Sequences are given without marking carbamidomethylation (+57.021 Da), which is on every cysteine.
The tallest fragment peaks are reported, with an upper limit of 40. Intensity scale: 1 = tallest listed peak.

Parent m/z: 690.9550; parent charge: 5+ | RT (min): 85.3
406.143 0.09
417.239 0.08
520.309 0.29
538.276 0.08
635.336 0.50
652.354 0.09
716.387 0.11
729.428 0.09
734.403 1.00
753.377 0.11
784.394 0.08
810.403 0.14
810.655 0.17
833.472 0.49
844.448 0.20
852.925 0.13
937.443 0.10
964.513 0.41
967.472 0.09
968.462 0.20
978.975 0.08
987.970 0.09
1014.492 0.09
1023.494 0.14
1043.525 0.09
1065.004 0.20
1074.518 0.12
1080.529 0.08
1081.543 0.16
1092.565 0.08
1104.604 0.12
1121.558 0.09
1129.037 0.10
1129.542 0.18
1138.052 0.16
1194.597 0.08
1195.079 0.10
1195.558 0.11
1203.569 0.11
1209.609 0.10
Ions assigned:
mz,ion
520.309,y5
635.336,y6 +D
734.403,y7 +V
833.472,y8 +V
417.239,y8 2+
964.513,y9 +M
1092.565,y10 +Q
784.394,y15 2+
852.925,y16 2+ +H
1043.525,b19 2+
753.377,b21 3+ +TA
716.387,y7-H2O
538.276,y10-NH3 2+
Candidate peptides:
1. VINDNFGIKEALMTTVHAMTATQMVVDGTSKK: 0.90
Modified residues: none
Elemental formula: C148H248N40O48S3
Calculated mass: 3449.7357 Da
Error: +0.8 ppm
Bonds covered: 10 of 31
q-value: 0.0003
Protein: Glyceraldehyde-3-phosphate dehydrogenase (GAP, D7FSU9)
Location: 205-236
Observed mass: 3449.739 Da

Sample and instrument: The sample under study is from Ectocarpus siliculosus. The peptides result from digestion with trypsin. Instrument: Q Exactive HF-X (fragmentation by HCD).